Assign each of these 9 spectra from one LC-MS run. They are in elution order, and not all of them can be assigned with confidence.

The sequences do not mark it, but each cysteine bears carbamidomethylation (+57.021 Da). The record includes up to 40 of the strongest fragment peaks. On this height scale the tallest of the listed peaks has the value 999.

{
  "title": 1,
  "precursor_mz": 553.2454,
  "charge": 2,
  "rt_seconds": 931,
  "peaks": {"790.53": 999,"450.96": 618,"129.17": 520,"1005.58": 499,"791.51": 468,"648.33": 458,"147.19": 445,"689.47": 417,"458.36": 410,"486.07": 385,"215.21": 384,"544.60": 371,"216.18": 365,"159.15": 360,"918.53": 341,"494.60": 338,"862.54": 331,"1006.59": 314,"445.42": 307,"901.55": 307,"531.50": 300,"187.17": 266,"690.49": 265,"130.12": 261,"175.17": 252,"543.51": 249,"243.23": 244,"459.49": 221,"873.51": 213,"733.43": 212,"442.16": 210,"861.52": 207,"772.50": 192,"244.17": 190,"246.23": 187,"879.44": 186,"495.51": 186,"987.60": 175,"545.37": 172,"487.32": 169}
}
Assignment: no peptide assigned

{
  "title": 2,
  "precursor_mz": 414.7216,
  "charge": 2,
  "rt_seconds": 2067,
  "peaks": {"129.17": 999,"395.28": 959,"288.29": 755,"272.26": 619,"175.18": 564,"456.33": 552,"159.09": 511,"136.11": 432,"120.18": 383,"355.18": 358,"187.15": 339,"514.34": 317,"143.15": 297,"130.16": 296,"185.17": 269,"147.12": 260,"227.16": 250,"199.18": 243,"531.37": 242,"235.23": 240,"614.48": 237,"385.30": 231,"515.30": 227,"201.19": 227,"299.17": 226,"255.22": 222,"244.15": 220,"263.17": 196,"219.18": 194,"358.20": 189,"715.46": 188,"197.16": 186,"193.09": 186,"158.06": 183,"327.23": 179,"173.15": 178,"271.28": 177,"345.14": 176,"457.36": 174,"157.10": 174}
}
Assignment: EGWAIPR
Reliability: 85%
Annotation:
175.18	y1
272.26	y2
385.30	y3
456.33	y4
187.15	b2
157.10	y1-H2O
255.22	y2-NH3
355.18	b3-H2O
345.14	a3
457.36	y4 13C

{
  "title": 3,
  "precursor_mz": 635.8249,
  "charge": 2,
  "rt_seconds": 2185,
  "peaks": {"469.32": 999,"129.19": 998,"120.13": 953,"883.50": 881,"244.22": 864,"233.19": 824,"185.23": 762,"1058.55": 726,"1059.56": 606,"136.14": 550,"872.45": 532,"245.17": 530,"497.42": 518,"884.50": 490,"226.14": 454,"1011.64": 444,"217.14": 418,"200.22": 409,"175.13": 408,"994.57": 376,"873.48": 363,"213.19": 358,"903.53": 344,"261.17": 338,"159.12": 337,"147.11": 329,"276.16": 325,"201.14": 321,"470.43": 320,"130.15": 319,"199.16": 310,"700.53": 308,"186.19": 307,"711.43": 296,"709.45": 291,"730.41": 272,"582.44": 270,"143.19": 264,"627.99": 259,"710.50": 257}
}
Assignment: VLSVYNYEGAR
Reliability: 70%
Annotation:
175.13	y1
709.45	y6
872.45	y7
1058.55	y9
213.19	b2
185.23	a2
136.14	immonium Y
873.48	y7 13C
1059.56	y9 13C

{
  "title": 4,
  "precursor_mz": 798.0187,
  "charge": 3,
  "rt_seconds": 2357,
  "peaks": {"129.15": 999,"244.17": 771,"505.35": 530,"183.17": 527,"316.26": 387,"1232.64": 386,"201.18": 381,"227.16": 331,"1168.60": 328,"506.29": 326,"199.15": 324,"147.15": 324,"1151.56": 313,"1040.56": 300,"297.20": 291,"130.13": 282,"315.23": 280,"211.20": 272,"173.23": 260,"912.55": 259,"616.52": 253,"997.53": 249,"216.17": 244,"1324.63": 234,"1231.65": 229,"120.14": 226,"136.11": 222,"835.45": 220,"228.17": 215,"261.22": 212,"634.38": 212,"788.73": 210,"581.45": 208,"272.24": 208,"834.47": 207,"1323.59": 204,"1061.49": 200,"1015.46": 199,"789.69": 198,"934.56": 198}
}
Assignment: unknown

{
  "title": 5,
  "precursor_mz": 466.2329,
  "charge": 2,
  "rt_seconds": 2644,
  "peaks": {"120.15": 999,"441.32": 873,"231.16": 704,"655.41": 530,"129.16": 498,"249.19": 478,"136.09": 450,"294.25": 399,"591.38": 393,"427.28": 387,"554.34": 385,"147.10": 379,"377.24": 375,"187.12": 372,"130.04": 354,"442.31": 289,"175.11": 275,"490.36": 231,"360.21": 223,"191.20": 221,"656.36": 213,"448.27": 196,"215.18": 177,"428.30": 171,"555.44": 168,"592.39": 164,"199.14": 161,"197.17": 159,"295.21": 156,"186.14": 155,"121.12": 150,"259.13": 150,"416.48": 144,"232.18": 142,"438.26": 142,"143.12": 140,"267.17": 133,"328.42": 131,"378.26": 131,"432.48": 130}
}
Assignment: EFTIM[Oxidation]FK
Reliability: 90%
Annotation:
147.10	y1
294.25	y2
441.32	y3
554.34	y4
655.41	y5
328.42	y5^2+
378.26	b3
129.16	y1-H2O
259.13	b2-H2O
360.21	b3-H2O
249.19	a2
120.15	immonium F
442.31	y3 13C
555.44	y4 13C
656.36	y5 13C

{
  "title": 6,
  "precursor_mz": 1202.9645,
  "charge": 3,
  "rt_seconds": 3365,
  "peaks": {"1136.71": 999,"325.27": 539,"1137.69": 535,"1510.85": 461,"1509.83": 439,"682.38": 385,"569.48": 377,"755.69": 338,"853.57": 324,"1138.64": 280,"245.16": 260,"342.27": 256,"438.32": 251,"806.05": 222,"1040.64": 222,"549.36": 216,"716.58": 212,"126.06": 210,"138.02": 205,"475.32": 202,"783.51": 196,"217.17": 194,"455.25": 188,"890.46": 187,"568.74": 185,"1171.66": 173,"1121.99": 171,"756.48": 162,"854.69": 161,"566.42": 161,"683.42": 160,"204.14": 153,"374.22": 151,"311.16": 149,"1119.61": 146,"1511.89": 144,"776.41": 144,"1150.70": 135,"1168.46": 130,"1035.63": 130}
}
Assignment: DEPLNLKPNDKNTLSVAFTPFEPGEHKINITK
Reliability: 90%
Annotation:
475.32	y4
716.58	y6
853.57	y7
1136.71	y10
1509.83	y13
755.69	y13^2+
806.05	y14^2+
1121.99	y30^3+
245.16	b2
342.27	b3
455.25	b4
682.38	b6
1171.66	b21^2+
1040.64	b19-H2O^2+
217.17	a2
568.74	b10^2+ or y10^2+
890.46	b16^2+ or b8-NH3
1119.61	b10-NH3 or y10-NH3
683.42	b6 13C
854.69	y7 13C
1137.69	y10 13C

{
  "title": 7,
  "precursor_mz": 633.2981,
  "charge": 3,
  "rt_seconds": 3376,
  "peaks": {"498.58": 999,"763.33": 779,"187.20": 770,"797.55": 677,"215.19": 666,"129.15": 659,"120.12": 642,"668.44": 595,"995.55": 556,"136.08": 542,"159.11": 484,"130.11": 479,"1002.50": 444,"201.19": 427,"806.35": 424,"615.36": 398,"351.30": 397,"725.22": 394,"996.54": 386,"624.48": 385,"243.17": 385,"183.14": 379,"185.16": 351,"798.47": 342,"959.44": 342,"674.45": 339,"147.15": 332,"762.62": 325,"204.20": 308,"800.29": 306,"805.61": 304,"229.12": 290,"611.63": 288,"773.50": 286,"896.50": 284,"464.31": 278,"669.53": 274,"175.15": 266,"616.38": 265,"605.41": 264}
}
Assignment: NKQEEEDEVEGFLFGK
Reliability: 99%
Annotation:
147.15	y1
204.20	y2
351.30	y3
464.31	y4
611.63	y5
668.44	y6
797.55	y7
896.50	y8
243.17	b2
1002.50	b8
129.15	y1-H2O
215.19	a2
120.12	immonium F
669.53	y6 13C
798.47	y7 13C

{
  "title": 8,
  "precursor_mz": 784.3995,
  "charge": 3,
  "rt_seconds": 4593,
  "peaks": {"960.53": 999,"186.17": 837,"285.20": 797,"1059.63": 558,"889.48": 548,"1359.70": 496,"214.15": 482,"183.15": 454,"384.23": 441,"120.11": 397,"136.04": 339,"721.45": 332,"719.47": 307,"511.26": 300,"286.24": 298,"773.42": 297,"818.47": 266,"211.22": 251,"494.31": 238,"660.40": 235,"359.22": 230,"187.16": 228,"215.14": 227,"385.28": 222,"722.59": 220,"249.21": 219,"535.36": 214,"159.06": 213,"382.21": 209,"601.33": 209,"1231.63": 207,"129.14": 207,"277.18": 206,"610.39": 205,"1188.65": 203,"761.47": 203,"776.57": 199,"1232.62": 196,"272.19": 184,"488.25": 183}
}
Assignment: none found

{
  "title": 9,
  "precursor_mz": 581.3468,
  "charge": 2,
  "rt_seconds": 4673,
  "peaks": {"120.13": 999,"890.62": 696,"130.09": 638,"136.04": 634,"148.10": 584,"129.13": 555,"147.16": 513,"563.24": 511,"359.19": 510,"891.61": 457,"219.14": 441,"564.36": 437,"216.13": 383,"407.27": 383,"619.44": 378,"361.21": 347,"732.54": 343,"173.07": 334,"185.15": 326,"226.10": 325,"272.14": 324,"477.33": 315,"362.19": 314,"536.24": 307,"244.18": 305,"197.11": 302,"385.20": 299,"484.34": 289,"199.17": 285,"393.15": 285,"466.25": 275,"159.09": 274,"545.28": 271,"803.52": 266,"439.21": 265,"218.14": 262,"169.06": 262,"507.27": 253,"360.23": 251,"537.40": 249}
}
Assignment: DGVSALLVFLK
Reliability: 99%
Annotation:
147.16	y1
407.27	y3
619.44	y5
732.54	y6
803.52	y7
890.62	y8
173.07	b2
272.14	b3
359.19	b4
129.13	y1-H2O
244.18	a3
120.13	immonium F
891.61	y8 13C

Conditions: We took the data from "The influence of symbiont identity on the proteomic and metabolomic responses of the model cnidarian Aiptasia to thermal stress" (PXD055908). The sample was prepared from Exaiptasia diaphana. Host fraction separated from symbionts by centrifugation, freeze-dried; proteins from metabolite-extraction pellet by filter-aided prep (SDC, reduction, alkylation, trypsin), C18 desalting; nanoLC C18 gradient, Orbitrap Fusion Lumos DDA top-20 HCD, ion-trap MS2. Conditions of this sample: material: host tissue fraction (symbionts removed). The protein sample was treated with trypsin for digestion. The fragmentation method was HCD, and the measurements were made on Orbitrap Fusion Lumos. The fragment scans are low resolution (about ±0.5 m/z).